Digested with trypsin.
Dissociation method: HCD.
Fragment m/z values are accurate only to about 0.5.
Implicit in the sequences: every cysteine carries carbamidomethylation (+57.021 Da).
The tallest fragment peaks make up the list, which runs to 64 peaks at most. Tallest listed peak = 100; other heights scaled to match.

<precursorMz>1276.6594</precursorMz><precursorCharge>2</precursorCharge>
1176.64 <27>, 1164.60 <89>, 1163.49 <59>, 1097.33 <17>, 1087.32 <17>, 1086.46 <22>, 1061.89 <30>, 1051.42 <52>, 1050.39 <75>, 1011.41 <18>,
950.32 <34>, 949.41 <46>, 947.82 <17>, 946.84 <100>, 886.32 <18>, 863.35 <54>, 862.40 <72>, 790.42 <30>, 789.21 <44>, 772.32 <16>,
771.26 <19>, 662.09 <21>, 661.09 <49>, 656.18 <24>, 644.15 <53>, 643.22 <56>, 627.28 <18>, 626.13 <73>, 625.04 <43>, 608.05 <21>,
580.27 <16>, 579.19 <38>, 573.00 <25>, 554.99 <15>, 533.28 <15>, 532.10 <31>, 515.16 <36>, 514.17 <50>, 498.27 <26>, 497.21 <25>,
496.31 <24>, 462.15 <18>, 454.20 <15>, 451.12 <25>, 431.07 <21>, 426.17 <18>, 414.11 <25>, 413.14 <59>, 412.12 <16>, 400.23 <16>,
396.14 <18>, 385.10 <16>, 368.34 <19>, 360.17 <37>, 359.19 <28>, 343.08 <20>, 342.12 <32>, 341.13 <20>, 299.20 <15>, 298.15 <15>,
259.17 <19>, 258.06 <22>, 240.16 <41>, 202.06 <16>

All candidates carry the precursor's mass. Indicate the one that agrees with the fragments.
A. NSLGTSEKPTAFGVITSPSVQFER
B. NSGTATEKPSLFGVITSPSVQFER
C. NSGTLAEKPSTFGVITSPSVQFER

NSGTATEKPSLFGVITSPSVQFER, labeled B.

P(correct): 99%
Assigned peaks:
b2 202.06
b4-H2O 342.12
b4 360.17
b5-H2O 413.14
b5 431.07
y3 451.12
b6-H2O 514.17
b6 532.10
y4 579.19
y4 isotope 580.27
b7-H2O 643.22
b7 661.09
b7 isotope 662.09
b8-H2O 771.26
b8 789.21
y7 862.40
b9 886.32
y8 949.41
y8 isotope 950.32
y9 1050.39
y9 isotope 1051.42
b11 1086.46
b11 isotope 1087.32
y10 1163.49